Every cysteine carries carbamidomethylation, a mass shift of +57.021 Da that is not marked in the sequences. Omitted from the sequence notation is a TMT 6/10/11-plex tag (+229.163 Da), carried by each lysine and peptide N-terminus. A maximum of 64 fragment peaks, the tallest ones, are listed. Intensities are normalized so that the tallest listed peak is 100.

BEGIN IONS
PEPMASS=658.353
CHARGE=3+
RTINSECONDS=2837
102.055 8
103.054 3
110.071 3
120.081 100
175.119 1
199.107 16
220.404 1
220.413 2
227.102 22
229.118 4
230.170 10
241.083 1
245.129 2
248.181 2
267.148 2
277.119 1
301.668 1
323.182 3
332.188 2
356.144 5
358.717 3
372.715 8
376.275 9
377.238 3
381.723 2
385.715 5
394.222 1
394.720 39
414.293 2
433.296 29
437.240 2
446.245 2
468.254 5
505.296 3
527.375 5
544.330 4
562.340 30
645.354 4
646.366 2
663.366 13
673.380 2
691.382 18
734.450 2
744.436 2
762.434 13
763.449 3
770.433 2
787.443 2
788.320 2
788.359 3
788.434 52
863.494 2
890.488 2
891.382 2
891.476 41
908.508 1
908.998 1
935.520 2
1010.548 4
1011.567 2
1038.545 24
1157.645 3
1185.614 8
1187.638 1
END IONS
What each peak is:
376.28 y1 +K
433.30 y2 +G
562.34 y3 +E
691.38 y4 +E
788.43 y5 +P
394.72 y5(2+)
468.25 y6(2+) +F
377.24 b1 +F
505.30 b2 +Q
663.37 b4 +GT
762.43 b5 +V
891.48 b6 +E
1038.55 b7 +F
1185.61 b8 +F
544.33 y3-18
385.72 y5-18(2+)
645.35 b4-18
1010.55 a7
199.11 int(PE-28)
227.10 int(PE)
229.12 int(VE)
245.13 int(FP)
277.12 int(EF)
356.14 int(PEE)
102.06 immonium E
120.08 immonium F
230.17 tag ion
Hits: {"FQGTVEFFPEEGK": "99%"}
Monoisotopic mass: 1972.0348 Da
Bonds covered: 11 of 12
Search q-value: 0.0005
Residues whose order the peaks leave open: G3-T4

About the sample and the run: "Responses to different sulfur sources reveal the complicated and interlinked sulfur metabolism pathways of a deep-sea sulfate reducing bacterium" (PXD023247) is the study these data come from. This sample is of Oceanidesulfovibrio marinus origin. Experimental condition: run type: fraction series; strain: CS1; material: cells. The digesting enzyme was trypsin. MS2 spectra: HCD, acquired on Q Exactive Plus.